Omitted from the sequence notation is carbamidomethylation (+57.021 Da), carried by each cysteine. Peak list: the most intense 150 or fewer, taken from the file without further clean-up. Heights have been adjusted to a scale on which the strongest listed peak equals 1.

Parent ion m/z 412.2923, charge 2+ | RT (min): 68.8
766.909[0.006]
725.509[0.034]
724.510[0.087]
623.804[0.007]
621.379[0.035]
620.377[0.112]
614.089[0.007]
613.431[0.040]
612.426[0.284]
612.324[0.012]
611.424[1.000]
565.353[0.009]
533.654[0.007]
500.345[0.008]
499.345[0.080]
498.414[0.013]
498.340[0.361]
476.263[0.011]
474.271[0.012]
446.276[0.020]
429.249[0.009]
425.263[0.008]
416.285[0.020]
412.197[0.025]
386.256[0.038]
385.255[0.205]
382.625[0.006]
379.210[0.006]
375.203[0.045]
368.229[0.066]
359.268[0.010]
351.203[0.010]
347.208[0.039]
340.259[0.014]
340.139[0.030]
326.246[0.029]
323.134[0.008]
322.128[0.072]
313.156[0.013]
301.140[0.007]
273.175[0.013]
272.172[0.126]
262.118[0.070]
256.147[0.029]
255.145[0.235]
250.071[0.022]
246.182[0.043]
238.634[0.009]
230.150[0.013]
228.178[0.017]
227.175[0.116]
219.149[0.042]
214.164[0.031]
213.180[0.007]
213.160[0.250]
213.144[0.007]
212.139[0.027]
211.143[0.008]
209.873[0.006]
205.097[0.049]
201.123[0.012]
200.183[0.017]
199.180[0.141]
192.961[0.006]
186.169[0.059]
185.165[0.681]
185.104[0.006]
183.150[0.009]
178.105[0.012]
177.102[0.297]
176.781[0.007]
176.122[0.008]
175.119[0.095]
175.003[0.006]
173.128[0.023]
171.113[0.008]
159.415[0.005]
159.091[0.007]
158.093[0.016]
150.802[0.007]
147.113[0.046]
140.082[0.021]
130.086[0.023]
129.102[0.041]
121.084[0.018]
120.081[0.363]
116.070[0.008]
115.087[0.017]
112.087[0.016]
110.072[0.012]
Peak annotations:
m/z 175.119: y1
m/z 272.172: y2
m/z 385.255: y3
m/z 498.340: y4
m/z 611.424: y5
m/z 724.510: y6
m/z 213.160: b2
m/z 326.246: b3
m/z 158.093: y1-NH3
m/z 255.145: y2-NH3
m/z 368.229: y3-NH3
m/z 185.165: a2
m/z 183.150: int LP-CO
m/z 199.180: int IL-CO
m/z 211.143: int LP
m/z 227.175: int IL
m/z 340.259: int ILI
m/z 112.087: imm(R-NH3)
m/z 176.122: y1 13C
m/z 186.169: a2 13C
m/z 200.183: int IL-CO 13C
m/z 214.164: b2 13C
m/z 228.178: int IL 13C
m/z 256.147: y2-NH3 13C
m/z 273.175: y2 13C
m/z 386.256: y3 13C
m/z 499.345: y4 13C
m/z 500.345: y4 13C2
m/z 612.426: y5 13C
m/z 613.431: y5 13C2
m/z 725.509: y6 13C
Shortlist:
- VILILPR	more likely than not, 80%
- VLLLLPR	less likely, 15%
These differ only by I and L, which have the same mass.
Probable co-eluting peptide: GFGFGLVK, charge 2, m/z 412.74; its peaks: y1 147.113, b2 205.097, y2 246.182, b3 262.118, y3 359.268, y4 416.285, y6 620.377

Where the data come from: This sample is of Homo sapiens origin. Recorded for this sample: strain: VCaP; material: prostate cancer cell line. The sample was digested using trypsin. Fragmentation: HCD; instrument: Q Exactive Plus.